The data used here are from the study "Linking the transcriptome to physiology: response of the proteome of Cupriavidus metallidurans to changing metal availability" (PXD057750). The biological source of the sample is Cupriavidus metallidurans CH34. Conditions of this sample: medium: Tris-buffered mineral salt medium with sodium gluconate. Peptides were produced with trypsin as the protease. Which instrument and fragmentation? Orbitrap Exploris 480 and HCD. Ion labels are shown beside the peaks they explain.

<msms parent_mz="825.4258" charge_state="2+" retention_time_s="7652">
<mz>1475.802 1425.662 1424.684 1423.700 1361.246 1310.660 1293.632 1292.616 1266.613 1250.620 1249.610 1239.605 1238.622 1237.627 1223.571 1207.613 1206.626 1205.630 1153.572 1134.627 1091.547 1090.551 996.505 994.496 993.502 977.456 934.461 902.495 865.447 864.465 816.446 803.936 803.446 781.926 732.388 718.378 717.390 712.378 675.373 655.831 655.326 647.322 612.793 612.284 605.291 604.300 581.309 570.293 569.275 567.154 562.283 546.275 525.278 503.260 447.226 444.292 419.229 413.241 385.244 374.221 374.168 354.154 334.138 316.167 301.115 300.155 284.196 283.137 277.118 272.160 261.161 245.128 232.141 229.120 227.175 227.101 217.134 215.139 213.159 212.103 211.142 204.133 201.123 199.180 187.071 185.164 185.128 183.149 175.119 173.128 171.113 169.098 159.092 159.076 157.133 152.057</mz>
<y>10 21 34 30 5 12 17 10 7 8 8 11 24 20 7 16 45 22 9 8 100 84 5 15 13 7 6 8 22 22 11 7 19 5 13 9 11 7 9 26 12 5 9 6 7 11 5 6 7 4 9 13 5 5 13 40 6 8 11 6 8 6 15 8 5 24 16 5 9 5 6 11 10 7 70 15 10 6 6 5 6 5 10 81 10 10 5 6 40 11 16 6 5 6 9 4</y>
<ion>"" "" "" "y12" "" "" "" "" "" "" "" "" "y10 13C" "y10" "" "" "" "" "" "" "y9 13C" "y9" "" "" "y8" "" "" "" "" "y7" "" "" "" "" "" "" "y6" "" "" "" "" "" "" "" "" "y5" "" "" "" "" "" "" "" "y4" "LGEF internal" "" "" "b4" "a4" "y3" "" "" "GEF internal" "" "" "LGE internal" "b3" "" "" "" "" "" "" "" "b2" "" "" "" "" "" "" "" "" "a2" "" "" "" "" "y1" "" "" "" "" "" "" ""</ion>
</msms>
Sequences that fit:
#1 ILGEFPEFLTEAQR - strong
Molecular formula: C76H116N18O23; Intensity explained: 43%; Protein's organism: Cupriavidus metallidurans; Precursor neutral mass: 1648.837 Da